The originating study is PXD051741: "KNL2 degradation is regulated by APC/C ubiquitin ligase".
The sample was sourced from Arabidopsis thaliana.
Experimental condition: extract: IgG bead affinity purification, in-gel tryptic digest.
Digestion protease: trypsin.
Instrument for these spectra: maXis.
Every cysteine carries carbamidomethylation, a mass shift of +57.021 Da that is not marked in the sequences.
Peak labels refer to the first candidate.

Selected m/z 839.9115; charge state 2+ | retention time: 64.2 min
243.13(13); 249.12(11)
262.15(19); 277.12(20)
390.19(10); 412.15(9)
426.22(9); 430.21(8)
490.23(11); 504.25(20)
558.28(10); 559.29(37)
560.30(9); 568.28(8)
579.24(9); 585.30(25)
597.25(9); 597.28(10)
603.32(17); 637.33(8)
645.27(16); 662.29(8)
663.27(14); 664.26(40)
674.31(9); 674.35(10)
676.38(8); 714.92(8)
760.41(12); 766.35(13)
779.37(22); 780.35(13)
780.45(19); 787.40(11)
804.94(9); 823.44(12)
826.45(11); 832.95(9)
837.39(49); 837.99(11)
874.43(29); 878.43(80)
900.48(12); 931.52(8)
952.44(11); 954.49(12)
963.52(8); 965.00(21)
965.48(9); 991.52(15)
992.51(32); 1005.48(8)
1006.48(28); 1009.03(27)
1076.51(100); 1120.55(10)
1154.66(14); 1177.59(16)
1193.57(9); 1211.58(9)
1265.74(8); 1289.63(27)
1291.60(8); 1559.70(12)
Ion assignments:
559.29	y4
674.31	y5 +D
787.40	y6 +I
874.43	y7 +S
1005.48	y8 +M
1076.51	y9 +A
1289.63	y11 +NV
277.12	b2 +EF
504.25	b4 +LN
603.32	b5 +V
674.35	b6 +A
1120.55	b10
585.30	b5-H2O
249.12	a2
Hits:
1. EFLNVAMSIDPEWK: 50%
2. EFINVAMSIDPEWK: 50%
The I/L forms fit the peaks equally well.